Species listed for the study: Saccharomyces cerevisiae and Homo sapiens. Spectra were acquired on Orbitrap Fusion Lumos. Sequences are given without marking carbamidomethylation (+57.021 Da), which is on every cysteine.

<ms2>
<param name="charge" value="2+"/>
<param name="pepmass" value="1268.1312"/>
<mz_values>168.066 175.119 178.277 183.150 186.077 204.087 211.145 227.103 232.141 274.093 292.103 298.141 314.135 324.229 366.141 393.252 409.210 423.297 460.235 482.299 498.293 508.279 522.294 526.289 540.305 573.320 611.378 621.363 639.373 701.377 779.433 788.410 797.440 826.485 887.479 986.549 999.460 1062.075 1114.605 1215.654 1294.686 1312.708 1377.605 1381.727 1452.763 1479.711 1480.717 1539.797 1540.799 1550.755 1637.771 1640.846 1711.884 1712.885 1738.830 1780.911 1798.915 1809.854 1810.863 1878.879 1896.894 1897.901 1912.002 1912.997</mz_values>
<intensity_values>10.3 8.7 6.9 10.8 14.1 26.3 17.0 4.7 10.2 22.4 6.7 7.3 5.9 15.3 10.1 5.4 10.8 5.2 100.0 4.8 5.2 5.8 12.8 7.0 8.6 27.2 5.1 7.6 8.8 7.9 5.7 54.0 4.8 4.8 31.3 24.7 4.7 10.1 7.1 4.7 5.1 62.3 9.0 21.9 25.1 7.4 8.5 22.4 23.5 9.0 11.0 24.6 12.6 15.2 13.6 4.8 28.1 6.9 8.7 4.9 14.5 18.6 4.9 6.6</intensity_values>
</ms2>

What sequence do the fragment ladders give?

Precursor neutral mass is 2534.248 Da (m/z 1268.1312, charge state 2+).

For the y series, read from the C-terminus and start from water plus a proton (19.018):
y1 175.119: +156.101 = R
y2 232.141: +57.022 = G
y4 460.235: +228.094 = a gap that may be D + L/I, or E + V, or M + P, or N + N (this step gives no order)
y5 573.320: +113.085 = L/I
y6 701.377: +128.057 = Q
y7 788.410: +87.033 = S
y8 887.479: +99.069 = V
y9 986.549: +99.070 = V
y10 1114.605: +128.056 = Q
y11 1215.654: +101.049 = T
y12 1312.708: +97.054 = P
y13 1479.711: +167.003 = S(+79.97)
y14 1550.755: +71.044 = A
y15 1637.771: +87.016 = S
y16 1738.830: +101.059 = T
y17 1809.854: +71.024 = A
y18 1896.894: +87.040 = S
Intact peptide (MH+) less the final y ion: 638.36 = an unresolved gap

In the b series, reading runs from the N-terminus and begins at a proton (1.007):
b 526.289: +525.282 = an unresolved gap
b 639.373: +113.084 = L/I
b 797.440: +158.067 = a gap that may be A + S, or G + T (this step gives no order)

Putting the steps together: <525.282>LSATSAS[+79.9663]PTQVVSQL<228.094>GR. This is not a full sequence. Each L may be isoleucine.

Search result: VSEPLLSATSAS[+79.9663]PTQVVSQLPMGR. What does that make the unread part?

Gap 525.282 -> VSEPL (525.280)
Gap 228.094 -> PM (228.093)
Calculated mass 2534.245 Da; observed 2534.248 Da.

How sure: 0.99
Peak labels:
ion	m/z
y4	460.235
y12	1312.708
y7	788.410
y8	887.479
y18-H3PO4	1798.915
y5	573.320
y14-H3PO4	1452.763
y9	986.549
y16-H3PO4	1640.846
y15-H3PO4 13C	1540.799
y15-H3PO4	1539.797
y13-H3PO4	1381.727
y18 13C	1897.901
internal-PL	211.145
internal-PLL	324.229
y17-H3PO4 13C	1712.885
y18	1896.894
y16	1738.830
y17-H3PO4	1711.884
y15	1637.771
internal-PL-CO	183.150
y2	232.141
y14	1550.755
b6	639.373
y1	175.119
y17 13C	1810.863
y13 13C	1480.717
y6	701.377
b6-H2O	621.363
y13	1479.711
b3-H2O	298.141
y10	1114.605
b5	526.289
y17	1809.854
y19-H3PO4 13C	1912.997
internal-SEP	314.135
b5-H2O	508.279
b8-H2O	779.433
a5	498.293
y12-H2O	1294.686
a6	611.378
y18-H2O	1878.879
y19-H3PO4	1912.002
b8	797.440
internal-PLLSA	482.299
internal-EP	227.103
y11	1215.654